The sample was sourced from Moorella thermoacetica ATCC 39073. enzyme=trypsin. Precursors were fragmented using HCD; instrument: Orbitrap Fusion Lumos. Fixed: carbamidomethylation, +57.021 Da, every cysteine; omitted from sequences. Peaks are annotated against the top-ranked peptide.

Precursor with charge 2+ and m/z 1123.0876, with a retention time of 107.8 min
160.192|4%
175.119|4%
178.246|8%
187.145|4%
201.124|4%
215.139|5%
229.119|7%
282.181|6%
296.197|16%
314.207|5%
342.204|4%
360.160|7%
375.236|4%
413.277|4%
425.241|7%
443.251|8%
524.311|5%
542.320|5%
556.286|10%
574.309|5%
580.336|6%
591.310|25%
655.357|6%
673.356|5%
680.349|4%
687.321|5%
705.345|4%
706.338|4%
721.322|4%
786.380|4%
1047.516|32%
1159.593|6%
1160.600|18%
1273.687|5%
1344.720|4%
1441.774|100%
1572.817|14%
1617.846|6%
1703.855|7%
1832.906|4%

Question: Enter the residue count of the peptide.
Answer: 20 residues in total.

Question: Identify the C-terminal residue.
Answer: R (arginine).

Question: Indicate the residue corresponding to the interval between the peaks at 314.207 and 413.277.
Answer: That is a gap of 99.070, so it matches valine (V) (residue mass 99.068).

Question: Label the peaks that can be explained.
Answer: y1 (175.119) | y3 (375.236) | y5 (591.310) | y6 (706.338) | y9 (1047.516) | y10 (1160.600) | y11 (1273.687) | y12 (1344.720) | y13 (1441.774) | y14 (1572.817) | y15 (1703.855) | y16 (1832.906) | b2 (201.124) | b3 (314.207) | b4 (413.277) | b5 (542.320) | b6 (673.356) | b3-H2O (296.197) | b5-H2O (524.311) | int TI-CO (187.145) | int TI (215.139) | int VE (229.119) | int PAI (282.181) | int IVE (342.204) | int VEM (360.160) | int TIVE (443.251)

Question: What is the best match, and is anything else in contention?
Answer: VTIVEMMPAILPMIDSEISR (0.99)

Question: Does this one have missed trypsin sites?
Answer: Missed sites: 0.